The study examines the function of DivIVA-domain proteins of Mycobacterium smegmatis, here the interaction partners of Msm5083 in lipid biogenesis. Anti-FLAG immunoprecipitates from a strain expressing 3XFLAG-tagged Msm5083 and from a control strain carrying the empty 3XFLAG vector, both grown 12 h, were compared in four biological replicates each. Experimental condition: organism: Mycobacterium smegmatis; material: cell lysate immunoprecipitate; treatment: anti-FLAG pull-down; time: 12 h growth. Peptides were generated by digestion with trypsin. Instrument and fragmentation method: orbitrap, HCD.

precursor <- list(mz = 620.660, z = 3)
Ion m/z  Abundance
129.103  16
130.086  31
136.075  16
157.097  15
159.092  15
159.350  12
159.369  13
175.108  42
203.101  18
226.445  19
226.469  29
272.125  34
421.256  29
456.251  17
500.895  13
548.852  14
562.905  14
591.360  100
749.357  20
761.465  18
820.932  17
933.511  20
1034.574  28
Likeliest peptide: TTSNAHTLTGDGLGIVFR
Probability correct: 70%
Not ruled out: TTSNAHTLTGDGIGIVFR - 20%
Observed mass: 1858.958 Da
Labelled peaks under the best match: [(175.108, "a2"), (203.101, "b2"), (272.125, "b3-H2O"), (421.256, "y3"), (591.360, "y5"), (761.465, "y7"), (820.932, "y16-NH3++"), (933.511, "y9"), (1034.574, "y10")]